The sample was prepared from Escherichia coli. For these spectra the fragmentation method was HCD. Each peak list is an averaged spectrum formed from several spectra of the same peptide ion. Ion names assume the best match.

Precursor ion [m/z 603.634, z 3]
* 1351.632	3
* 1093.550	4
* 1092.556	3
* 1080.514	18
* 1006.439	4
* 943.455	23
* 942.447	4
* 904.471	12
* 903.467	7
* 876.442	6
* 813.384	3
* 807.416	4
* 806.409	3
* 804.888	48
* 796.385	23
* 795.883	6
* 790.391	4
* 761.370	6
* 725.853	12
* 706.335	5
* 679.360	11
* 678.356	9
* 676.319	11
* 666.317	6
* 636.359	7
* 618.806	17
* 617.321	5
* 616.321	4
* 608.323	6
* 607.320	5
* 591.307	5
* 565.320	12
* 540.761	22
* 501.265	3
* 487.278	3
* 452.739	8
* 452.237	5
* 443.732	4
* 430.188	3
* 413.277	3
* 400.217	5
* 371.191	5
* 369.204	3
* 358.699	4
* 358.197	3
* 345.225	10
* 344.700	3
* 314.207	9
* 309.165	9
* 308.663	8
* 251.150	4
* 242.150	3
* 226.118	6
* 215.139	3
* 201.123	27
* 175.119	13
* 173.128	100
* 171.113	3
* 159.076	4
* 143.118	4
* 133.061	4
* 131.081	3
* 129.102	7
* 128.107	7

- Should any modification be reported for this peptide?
  Yes - carbamidomethylation on C11.

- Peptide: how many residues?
  A total of 17 residues.

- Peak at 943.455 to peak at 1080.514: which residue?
  The difference is 137.059, which corresponds to histidine (H), residue mass 137.059.

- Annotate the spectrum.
  - a2, 173.128
- y15++, 804.888
- b2, 201.123
- y8, 943.455
- y7, 796.385
- y9++, 540.761
- y9, 1080.514
- y11++, 618.806
- y1, 175.119
- y13++, 725.853
- y5, 565.320
- y12++, 676.319
- y6, 636.359
- y14++, 761.370
- y15-H2O++, 795.883
- internal VDGV, 371.191
- internal AV-CO, 143.118
- internal SA, 159.076
- internal AV, 171.113
- y12, 1351.632
- internal SA-CO, 131.081

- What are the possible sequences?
    TVSAVDGVHFC[Carbamidomethyl]APVGHR - 99%

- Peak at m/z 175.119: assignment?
  The identity of the m/z 175.119 peak is y1: the last residue (R), charge 1+.

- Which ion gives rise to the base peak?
  What appears at m/z 173.128 is a2, namely the first 2 residues (TV), charge 1+, minus CO.